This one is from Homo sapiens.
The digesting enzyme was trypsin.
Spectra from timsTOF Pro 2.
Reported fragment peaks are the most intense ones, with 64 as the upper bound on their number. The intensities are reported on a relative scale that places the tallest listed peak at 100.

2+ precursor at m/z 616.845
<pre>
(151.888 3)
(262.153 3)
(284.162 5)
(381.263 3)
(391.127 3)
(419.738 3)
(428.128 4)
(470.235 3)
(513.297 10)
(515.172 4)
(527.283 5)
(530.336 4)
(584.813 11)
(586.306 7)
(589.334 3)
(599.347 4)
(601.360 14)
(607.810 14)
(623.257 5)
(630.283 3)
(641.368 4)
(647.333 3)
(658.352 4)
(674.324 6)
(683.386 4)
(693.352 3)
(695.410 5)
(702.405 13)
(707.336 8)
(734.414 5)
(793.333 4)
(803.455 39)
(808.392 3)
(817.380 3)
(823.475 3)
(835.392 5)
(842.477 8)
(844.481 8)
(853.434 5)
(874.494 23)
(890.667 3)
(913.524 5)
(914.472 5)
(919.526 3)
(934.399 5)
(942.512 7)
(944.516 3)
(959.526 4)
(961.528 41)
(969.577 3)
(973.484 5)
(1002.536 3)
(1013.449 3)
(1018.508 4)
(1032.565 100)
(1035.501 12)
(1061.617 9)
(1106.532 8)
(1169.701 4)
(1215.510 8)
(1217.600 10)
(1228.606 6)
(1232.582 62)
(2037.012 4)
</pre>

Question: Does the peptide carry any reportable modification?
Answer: None.

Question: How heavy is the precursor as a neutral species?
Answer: 1231.675 Da, i.e. (m/z − 1.00728) × 2.

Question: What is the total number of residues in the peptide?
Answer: 12 residues long.

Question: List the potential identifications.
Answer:
- TVASATTAIEIR (prob. 0.99)

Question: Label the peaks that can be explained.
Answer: 1032.57 [y10+]; 961.53 [y9+]; 803.46 [y7+]; 874.49 [y8+]; 601.36 [y5+]; 702.41 [y6+]; 513.30 [y4-NH3+]; 530.34 [y4+]; 944.52 [y9-NH3+]

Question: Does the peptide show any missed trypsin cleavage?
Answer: No missed cleavages.

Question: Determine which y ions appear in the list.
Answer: y4, y5, y6, y7, y8, y9 and y10.

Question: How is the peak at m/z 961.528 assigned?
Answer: Peak at m/z 961.528, assigned y9+: the last 9 residues (SATTAIEIR), charge 1+.

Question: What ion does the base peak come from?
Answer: Identity of m/z 1032.565: y10+ - the last 10 residues (ASATTAIEIR), charge 1+.